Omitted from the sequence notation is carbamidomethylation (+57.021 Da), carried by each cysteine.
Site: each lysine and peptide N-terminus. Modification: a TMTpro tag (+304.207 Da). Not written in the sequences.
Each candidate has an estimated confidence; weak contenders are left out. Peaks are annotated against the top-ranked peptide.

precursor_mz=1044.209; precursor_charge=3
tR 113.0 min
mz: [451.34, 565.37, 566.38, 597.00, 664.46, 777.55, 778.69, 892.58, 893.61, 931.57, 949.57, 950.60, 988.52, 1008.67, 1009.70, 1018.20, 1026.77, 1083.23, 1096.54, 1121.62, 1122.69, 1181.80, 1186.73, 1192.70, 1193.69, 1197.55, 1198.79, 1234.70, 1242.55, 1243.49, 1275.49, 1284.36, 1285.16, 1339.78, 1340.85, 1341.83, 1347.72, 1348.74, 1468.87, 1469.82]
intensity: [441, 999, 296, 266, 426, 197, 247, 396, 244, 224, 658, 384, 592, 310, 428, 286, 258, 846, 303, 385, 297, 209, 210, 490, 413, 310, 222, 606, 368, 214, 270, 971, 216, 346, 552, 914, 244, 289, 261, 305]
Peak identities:
y1 +K	451.34
y2 +N	565.37
y3 +V	664.46
y4 +L	777.55
y5 +D	892.58
y6 +G	949.57
y7 +F	1096.54
y8 +T	1197.55
b6	1008.67
b7 +L	1121.62
b8 +A	1192.70
b8^2	597.00
b9 +F	1339.78
b10 +E	1468.87
b11^2 +S	778.69
b15^2	1018.20
b21^2	1340.85
y6-18	931.57
y2 iso1	566.38
y5 iso1	893.61
y6 iso1	950.60
b7 iso1	1122.69
b8 iso1	1193.69
Rank 1: LIDQSFLAFESSCMTFGDLVNK
Estimated confidence: near certain
Other possibilities: none close
Theoretical neutral mass: 3129.6012 Da | Protein: TBC1 domain family member 24 (TBC1D24, Q9ULP9) | Protein positions: 168-189 | Stretches of unproven order: L1-F6, S12-M14

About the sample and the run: Organism of origin: Homo sapiens. Experimental condition: material: retina (macular punch inferior to fovea); mixed in multiplex: post-mortem interval 12 h and 18 h, 7 donors; fraction: high pH fraction 32% acetonitrile. Digestion enzyme: trypsin. Run on Orbitrap Eclipse, fragmented with CID. Fragments were measured at unit resolution, so match them within 0.5 m/z.